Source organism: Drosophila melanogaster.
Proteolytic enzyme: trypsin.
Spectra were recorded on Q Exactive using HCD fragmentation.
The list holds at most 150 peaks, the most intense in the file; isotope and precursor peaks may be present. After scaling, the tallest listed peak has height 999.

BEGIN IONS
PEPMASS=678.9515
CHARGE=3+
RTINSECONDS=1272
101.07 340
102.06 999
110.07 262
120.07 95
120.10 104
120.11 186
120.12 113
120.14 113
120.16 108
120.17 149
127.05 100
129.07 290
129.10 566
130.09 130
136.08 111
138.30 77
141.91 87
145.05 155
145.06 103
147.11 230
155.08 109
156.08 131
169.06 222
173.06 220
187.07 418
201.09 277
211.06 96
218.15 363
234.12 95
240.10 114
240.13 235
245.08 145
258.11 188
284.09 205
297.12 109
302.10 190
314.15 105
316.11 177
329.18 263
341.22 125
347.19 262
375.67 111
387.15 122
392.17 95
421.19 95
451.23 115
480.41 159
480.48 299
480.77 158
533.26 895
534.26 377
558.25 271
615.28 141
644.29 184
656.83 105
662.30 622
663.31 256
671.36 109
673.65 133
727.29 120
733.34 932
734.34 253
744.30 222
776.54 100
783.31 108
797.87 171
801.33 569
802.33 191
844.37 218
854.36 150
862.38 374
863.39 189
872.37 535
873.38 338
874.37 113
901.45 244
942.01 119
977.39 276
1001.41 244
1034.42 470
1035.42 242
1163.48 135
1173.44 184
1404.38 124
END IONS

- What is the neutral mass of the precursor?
  Multiplying (m/z − 1.00728) by 3 gives a neutral mass of 2033.833 Da.

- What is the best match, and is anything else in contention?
  KEGAGDGEGAEGDEAEGEEAK [confident]

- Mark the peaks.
  int(GA-CO) at 101.07, E immonium at 102.06, int(GA) at 129.07, y1-H2O at 129.10, y1-NH3 at 130.09, int(GD-CO) at 145.06, y1 at 147.11, int(EG-H2O) at 169.06, int(GD) at 173.06, int(EG) at 187.07, int(AE) at 201.09, y2 at 218.15, int(EGA-H2O) at 240.10, b2-H2O at 240.13, int(DE) at 245.08, int(EGA) at 258.11, int(DGE-H2O) at 284.09, int(DGE) at 302.10, int(DEA) at 316.11, y3-H2O at 329.18, y3 at 347.19, b9-H2O^2 at 392.17, y5 at 533.26, y5 isotope at 534.26, b6 at 558.25, b7 at 615.28, y6-H2O at 644.29, y6 at 662.30, y6 isotope at 663.31, b8-NH3 at 727.29, y7 at 733.34, y7 isotope at 734.34, b8 at 744.30, b9 at 801.33, b9 isotope at 802.33, y8-H2O at 844.37, b10-H2O at 854.36, y8 at 862.38, y8 isotope at 863.39, b10 at 872.37, b10 isotope at 873.38, y9 at 977.39, b11 at 1001.41, y10 at 1034.42, y10 isotope at 1035.42

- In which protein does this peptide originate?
  Zinc finger protein on ecdysone puffs (Pep, P41073), residues 398 to 418 (not unique: other genes encoding it, 1).

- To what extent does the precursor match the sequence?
  Using the theoretical m/z of 678.9505, one obtains an error of +1.4 ppm.